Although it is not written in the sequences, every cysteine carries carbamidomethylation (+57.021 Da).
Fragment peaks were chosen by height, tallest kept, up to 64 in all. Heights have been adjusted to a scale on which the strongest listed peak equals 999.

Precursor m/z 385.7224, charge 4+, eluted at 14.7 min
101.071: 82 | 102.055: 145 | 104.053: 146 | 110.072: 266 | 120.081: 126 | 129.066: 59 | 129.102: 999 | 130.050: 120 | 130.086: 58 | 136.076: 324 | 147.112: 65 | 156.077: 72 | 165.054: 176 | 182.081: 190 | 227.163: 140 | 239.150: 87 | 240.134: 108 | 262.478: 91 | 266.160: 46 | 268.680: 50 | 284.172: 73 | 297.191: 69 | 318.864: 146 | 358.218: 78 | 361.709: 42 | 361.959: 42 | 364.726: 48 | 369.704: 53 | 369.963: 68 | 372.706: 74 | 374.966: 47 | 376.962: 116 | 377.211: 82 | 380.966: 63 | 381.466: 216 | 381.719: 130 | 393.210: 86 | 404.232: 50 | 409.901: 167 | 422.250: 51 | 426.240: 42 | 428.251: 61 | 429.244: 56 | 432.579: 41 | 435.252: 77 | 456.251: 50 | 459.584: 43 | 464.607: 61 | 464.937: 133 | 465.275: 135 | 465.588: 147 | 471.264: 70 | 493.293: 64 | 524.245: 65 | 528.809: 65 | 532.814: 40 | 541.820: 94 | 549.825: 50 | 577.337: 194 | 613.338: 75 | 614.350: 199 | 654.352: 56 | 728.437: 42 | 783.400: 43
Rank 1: KKQIMKEIQEHK 0.99
Modifications: none
Theoretical neutral mass: 1538.8603 Da
Share of listed intensity explained: 37%
Cleavages seen: 7 of 11
Source protein: Septin-7 (SEPTIN7, Q16181)
Protein's organism: Homo sapiens
Observed mass: 1538.860 Da
Order taken from the database: Q3-M5, I8-E10
Annotated peaks:
b2^2+	129.10
Imm-H	110.07
parent-17^4+	381.47
Imm-M	104.05
Imm-E	102.06
parent-17^4+ iso1	381.72
Imm-Q	101.07
b7-17^2+	435.25
y2	284.17
y11^3+	471.26
y1	147.11
y4-17	524.25
y1-17	130.09
y5	654.35
y7^2+	456.25
y2-18	266.16
y6	783.40

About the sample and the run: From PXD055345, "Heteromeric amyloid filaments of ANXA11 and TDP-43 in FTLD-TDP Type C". The sample was sourced from Homo sapiens. Sample conditions: material: prefrontal cortex, sarkosyl-insoluble filament extract; clinical group: FTLD-TDP type C; extract: sarkosyl-insoluble, chymotrypsin digest; fraction: 3. The protein sample was treated with chymotrypsin for digestion. How were the spectra acquired? On Q Exactive Plus, using HCD.